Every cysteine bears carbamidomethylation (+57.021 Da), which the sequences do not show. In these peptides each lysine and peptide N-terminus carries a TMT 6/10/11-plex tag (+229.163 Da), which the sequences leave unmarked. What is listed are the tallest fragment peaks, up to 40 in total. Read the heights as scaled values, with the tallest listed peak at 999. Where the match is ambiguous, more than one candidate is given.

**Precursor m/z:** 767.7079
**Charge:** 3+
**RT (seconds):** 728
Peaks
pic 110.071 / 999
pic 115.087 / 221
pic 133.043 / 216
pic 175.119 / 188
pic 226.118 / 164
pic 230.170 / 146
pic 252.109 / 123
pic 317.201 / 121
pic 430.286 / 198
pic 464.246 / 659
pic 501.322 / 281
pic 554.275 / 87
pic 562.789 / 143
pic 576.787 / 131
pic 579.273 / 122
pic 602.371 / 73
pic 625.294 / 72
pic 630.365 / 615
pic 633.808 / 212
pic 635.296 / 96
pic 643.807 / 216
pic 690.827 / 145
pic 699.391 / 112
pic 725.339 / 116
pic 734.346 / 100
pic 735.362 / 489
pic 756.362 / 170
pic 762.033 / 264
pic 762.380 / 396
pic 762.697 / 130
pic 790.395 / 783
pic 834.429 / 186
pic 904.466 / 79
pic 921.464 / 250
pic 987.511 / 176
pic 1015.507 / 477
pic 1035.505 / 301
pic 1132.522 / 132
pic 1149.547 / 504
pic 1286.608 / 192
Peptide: SIAECPQHNNSVGVDTSTR (near certain, 99%)
Modified residues: only the fixed ones
Chemical formula: C90[13C]4H154N29[15N]O35S
Bonds covered: 14 of 18
Protein match: DLG associated protein 4 (DLGAP4, A0A8V1A2K4)
Protein's organism: Gallus gallus
Peaks accounted for:
immonium H	110.071
immonium C(cam)	133.043
y1	175.119
internal-PQ	226.118
tag ion	230.170
internal-HN	252.109
b1	317.201
b2	430.286
y4	464.246
b3	501.322
b8++	576.787
y5	579.273
a4	602.371
b9-NH3++	625.294
b4	630.365
b9++	633.808
y12-NH3++	635.296
y12++	643.807
b10++	690.827
b11-H2O++	725.339
b11++	734.346
y7	735.362
y14++	756.362
precursor-NH3+++	762.033
b5	790.395
y8	834.429
y9	921.464
a7	987.511
b7	1015.507
y10	1035.505
y11-NH3	1132.522
y11	1149.547
y12	1286.608

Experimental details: Sample organism: Gallus gallus. The proteins were cleaved with trypsin. Note that the data were acquired on Q Exactive Plus with HCD fragmentation.